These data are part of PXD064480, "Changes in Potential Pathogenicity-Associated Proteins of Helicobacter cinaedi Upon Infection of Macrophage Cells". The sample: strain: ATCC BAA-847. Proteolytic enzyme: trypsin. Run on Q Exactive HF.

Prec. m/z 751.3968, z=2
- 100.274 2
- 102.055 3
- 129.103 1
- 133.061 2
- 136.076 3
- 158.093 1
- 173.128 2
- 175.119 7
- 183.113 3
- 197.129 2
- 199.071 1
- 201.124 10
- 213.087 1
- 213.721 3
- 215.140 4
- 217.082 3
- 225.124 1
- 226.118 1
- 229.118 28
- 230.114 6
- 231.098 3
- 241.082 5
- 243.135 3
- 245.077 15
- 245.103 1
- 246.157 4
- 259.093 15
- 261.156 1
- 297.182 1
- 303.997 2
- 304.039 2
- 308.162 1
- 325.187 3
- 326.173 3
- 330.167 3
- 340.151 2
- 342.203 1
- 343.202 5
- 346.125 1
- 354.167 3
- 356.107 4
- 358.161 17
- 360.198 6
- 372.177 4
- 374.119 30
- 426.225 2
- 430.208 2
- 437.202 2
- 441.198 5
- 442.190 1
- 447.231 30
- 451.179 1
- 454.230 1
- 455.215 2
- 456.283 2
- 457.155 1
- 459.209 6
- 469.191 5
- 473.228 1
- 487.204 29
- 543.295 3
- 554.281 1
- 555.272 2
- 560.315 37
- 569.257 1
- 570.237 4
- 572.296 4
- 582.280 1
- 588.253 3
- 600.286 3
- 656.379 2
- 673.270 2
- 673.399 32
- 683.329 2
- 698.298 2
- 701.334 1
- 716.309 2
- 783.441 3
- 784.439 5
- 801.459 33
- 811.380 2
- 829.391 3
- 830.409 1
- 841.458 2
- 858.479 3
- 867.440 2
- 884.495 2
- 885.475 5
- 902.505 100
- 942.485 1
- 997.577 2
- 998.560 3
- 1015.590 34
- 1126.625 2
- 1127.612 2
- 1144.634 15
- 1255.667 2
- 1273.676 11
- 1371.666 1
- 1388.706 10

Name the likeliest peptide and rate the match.
IDEEITQILSNAR [0.99]

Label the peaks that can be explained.
175.119 = y1 | 246.157 = y2 | 360.198 = y3 | 447.231 = y4 | 560.315 = y5 | 673.399 = y6 | 801.459 = y7 | 902.505 = y8 | 1015.590 = y9 | 1144.634 = y10 | 1273.676 = y11 | 1388.706 = y12 | 229.118 = b2 | 358.161 = b3 | 487.204 = b4 | 600.286 = b5 | 701.334 = b6 | 829.391 = b7 | 942.485 = b8 | 158.093 = y1-NH3 | 430.208 = y4-NH3 | 656.379 = y6-NH3 | 783.441 = y7-H2O | 784.439 = y7-NH3 | 884.495 = y8-H2O | 885.475 = y8-NH3 | 997.577 = y9-H2O | 998.560 = y9-NH3 | 1126.625 = y10-H2O | 1127.612 = y10-NH3 | 1255.667 = y11-H2O | 1371.666 = y12-NH3 | 340.151 = b3-H2O | 469.191 = b4-H2O | 582.280 = b5-H2O | 683.329 = b6-H2O | 811.380 = b7-H2O | 201.124 = a2 | 330.167 = a3 | 459.209 = a4 | 572.296 = a5 | 197.129 = internal-IT-H2O | 215.140 = internal-IT | 217.082 = internal-DE-CO | 225.124 = internal-EI-H2O | 230.114 = internal-TQ | 231.098 = internal-EE-CO | 241.082 = internal-EE-H2O | 243.135 = internal-EI | 245.077 = internal-DE | 259.093 = internal-EE | 354.167 = internal-EEI-H2O | 356.107 = internal-DEE-H2O | 372.177 = internal-EEI | 374.119 = internal-DEE | 456.283 = internal-ITQI | 473.228 = internal-EEIT | 102.055 = imm(E)